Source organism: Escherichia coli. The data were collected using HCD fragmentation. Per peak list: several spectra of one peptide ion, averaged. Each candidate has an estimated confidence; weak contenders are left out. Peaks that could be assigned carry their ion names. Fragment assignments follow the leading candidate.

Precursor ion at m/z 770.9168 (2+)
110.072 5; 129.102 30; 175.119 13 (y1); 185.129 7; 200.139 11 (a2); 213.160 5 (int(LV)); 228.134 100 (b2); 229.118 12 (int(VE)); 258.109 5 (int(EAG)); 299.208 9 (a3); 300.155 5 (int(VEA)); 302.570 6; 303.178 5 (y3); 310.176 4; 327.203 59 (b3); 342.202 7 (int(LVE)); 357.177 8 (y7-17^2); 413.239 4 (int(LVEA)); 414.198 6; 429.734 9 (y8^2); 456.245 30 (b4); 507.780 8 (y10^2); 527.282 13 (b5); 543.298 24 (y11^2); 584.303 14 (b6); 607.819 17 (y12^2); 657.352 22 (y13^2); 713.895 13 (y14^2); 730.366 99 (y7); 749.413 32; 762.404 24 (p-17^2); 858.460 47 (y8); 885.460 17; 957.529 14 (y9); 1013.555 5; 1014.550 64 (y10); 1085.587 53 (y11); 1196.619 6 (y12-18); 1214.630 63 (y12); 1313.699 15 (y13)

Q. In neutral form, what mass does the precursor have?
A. 1539.819 Da, the result of (m/z minus 1.00728) times 2.

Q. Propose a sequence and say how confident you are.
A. [+43.0058]-ALVEAGVKPC[+57.0215]GLGAR
Reliability: 99%

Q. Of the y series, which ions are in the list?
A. y1, y3, y7, y8, y9, y10, y11, y12, y13 and y14.